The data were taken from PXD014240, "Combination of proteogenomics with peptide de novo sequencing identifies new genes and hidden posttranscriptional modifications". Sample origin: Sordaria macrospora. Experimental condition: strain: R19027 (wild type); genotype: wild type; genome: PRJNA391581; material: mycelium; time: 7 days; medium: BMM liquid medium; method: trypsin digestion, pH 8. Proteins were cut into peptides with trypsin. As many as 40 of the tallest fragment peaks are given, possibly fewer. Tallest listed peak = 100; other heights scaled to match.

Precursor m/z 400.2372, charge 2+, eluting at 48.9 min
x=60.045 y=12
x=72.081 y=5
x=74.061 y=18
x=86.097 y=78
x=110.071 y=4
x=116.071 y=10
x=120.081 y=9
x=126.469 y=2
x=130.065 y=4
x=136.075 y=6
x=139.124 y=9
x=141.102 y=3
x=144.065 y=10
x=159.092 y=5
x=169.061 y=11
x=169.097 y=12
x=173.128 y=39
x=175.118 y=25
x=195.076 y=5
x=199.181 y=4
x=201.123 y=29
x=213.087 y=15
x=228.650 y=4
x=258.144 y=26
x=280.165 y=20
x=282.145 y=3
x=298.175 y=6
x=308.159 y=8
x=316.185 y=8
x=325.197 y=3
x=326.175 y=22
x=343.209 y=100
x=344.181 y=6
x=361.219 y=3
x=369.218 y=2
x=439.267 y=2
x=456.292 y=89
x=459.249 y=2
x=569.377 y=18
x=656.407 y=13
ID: [Acetyl]-TSIIPAR, 70% or [Acetyl]-TSLLPAR, 25%
The sequence fits with Ile and with Leu.
Neutral mass: 798.460 Da
Fragment matches for the leading candidate: 175.12: y1 | 343.21: y3 | 456.29: y4 | 228.65: y4++ | 569.38: y5 | 656.41: y6 | 144.07: b1 | 344.18: b3 | 325.20: y3-H2O | 439.27: y4-NH3 | 213.09: b2-H2O | 326.18: b3-H2O | 116.07: a1 | 316.19: a3 | 141.10: internal PA-CO | 169.10: internal PA | 173.13: internal SI-CO | 201.12: internal SI | 60.05: immonium S | 74.06: immonium T | 86.10: immonium L/I